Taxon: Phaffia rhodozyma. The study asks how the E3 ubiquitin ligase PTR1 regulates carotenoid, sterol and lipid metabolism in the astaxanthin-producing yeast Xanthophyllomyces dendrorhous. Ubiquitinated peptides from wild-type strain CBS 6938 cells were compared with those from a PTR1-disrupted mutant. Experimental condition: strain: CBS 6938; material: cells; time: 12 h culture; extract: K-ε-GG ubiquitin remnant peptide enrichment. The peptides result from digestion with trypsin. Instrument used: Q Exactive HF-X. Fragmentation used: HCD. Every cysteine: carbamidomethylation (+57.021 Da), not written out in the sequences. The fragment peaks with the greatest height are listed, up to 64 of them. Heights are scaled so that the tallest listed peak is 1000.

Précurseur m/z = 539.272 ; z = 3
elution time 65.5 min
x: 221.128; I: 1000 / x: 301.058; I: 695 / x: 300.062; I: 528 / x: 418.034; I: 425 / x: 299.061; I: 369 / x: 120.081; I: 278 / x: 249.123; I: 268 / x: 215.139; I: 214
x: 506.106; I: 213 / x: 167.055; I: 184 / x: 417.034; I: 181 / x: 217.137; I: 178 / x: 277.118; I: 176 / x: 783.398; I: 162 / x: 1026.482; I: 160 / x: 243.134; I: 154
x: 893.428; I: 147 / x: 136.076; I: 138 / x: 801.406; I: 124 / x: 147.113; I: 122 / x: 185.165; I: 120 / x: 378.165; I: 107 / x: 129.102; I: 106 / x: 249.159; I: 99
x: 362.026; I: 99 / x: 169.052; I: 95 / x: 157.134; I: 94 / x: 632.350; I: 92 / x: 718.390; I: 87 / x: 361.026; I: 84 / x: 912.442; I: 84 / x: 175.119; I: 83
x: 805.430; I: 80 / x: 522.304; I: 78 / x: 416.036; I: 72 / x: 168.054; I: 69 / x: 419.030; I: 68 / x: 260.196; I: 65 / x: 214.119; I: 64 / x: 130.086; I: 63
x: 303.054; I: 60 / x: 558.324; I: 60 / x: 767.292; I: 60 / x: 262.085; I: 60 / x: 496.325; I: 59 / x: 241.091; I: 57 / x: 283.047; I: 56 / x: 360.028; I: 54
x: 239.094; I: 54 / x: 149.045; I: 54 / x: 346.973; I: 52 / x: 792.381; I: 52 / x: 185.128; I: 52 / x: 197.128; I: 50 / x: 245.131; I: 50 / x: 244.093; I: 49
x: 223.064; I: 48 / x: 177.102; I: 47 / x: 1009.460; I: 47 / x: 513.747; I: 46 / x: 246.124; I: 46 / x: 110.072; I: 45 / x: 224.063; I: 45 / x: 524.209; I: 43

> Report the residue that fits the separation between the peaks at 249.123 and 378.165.
The match is glutamate (E): gap 129.042, residue mass 129.043.

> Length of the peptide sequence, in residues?
The peptide is 14 residues long.

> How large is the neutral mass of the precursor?
1614.794 Da = 3 × (m/z − 1.00728).

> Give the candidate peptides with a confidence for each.
1. TFELVNEGDDHVIK [99%]

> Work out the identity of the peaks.
110.072 [imm. H]; 120.081 [imm. F]; 129.102 [y1-H2O+]; 130.086 [y1-NH3+]; 147.113 [y1+]; 221.128 [a2+]; 249.123 [b2+]; 260.196 [y2+]; 378.165 [b3+]; 496.325 [y4+]; 513.747 [y9++]; 783.398 [y7+]; 912.442 [y8+]; 1009.460 [y9-NH3+]; 1026.482 [y9+]

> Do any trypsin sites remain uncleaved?
No, none.

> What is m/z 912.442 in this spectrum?
mz=912.442; ion=y8+; description=the last 8 residues (EGDDHVIK), charge 1+

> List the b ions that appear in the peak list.
b2 and b3.

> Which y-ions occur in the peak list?
y1, y2, y4, y7, y8 and y9.